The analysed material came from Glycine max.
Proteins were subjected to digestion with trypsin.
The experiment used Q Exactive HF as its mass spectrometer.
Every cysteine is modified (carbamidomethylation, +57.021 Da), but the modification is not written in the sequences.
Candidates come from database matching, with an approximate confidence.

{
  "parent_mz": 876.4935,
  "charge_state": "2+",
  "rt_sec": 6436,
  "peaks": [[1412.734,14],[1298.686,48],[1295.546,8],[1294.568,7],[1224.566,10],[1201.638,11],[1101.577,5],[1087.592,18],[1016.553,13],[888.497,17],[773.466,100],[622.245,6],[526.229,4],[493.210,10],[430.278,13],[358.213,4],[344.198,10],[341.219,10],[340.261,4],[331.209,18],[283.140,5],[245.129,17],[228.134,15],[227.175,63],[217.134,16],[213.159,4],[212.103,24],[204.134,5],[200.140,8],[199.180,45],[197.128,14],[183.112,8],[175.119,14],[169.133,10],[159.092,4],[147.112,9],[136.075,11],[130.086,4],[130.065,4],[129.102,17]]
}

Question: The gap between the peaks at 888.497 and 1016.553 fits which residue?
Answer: Delta = 128.056; match: glutamine (Q) (residue mass 128.059).

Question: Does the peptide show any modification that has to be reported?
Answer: No reportable modification.

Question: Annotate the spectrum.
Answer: 773.466 [y7]; 227.175 [b2]; 1298.686 [y12]; 199.180 [a2]; 212.103 [internal NP]; 331.209 [y3]; 1087.592 [y10]; 245.129 [internal PF]; 888.497 [y8]; 217.134 [internal PF-CO]; 228.134 [internal IN]; 175.119 [y1]; 1412.734 [y13]; 430.278 [y4]; 1016.553 [y9]; 1201.638 [y11]; 344.198 [internal PFV]; 341.219 [internal LIN]; 200.140 [internal IN-CO]; 283.140 [internal PNA]; 526.229 [internal PNAQD]; 340.261 [b3]

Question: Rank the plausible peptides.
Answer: ILINPNAQDPFVVGVR
Confidence: high

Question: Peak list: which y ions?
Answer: y1, y3, y4, y7, y8, y9, y10, y11, y12 and y13.

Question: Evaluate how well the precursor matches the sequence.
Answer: The mass error is -0.3 ppm, as the calculated m/z is 876.4938.